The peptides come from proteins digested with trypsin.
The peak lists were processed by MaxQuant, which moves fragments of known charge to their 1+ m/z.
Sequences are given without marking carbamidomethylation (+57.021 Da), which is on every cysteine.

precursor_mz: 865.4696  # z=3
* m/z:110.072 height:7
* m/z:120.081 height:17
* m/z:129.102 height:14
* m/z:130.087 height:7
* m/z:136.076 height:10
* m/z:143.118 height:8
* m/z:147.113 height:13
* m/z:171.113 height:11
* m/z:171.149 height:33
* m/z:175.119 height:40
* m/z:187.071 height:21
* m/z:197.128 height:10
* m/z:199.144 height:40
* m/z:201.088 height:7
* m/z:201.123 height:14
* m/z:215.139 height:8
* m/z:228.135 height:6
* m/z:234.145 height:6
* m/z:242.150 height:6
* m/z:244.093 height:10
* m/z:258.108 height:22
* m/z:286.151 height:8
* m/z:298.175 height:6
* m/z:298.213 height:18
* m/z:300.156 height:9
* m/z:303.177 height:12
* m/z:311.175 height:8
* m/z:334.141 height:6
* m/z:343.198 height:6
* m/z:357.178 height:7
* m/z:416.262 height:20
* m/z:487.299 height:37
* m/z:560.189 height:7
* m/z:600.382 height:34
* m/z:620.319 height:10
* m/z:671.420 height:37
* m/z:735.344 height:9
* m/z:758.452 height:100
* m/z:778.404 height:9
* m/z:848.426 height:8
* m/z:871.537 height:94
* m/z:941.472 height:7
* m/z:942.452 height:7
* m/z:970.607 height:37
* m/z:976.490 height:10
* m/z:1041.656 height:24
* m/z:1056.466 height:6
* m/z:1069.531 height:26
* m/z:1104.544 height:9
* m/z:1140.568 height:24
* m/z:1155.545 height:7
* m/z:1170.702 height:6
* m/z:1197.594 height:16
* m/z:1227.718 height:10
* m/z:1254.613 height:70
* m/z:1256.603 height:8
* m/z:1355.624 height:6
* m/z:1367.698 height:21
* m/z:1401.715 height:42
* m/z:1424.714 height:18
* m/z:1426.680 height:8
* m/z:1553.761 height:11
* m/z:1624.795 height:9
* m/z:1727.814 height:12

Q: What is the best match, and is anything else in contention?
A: VVVVEDHYQAGGLGEAVLSALALQR
Estimated probability: 0.99

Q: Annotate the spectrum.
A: 175.119 -> y1, 303.177 -> y2, 416.262 -> y3, 487.299 -> y4, 600.382 -> y5, 671.420 -> y6, 758.452 -> y7, 871.537 -> y8, 970.607 -> y9, 199.144 -> b2, 298.213 -> b3, 778.404 -> b7, 941.472 -> b8, 1069.531 -> b9, 1140.568 -> b10, 1197.594 -> b11, 1254.613 -> b12, 1367.698 -> b13, 1424.714 -> b14, 1553.761 -> b15, 1624.795 -> b16, 286.151 -> y2-NH3, 171.149 -> a2, 143.118 -> internal-GL-CO, 171.113 -> internal-GL, 187.071 -> internal-GE, 201.088 -> internal-EA, 201.123 -> internal-LS, 228.135 -> internal-GGL, 242.150 -> internal-LQ, 258.108 -> internal-GEA, 300.156 -> internal-LGE, 343.198 -> internal-SALA, 357.178 -> internal-GLGE, 110.072 -> Imm-H, 136.076 -> Imm-Y

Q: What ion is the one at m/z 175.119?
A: m/z 175.119 is due to y1, that is, the last residue (R), charge 1+.

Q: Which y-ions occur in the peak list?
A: y1, y2, y3, y4, y5, y6, y7, y8 and y9.

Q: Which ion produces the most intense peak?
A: The peak at m/z 758.452 is assigned to y7, which represents the last 7 residues (SALALQR), charge 1+.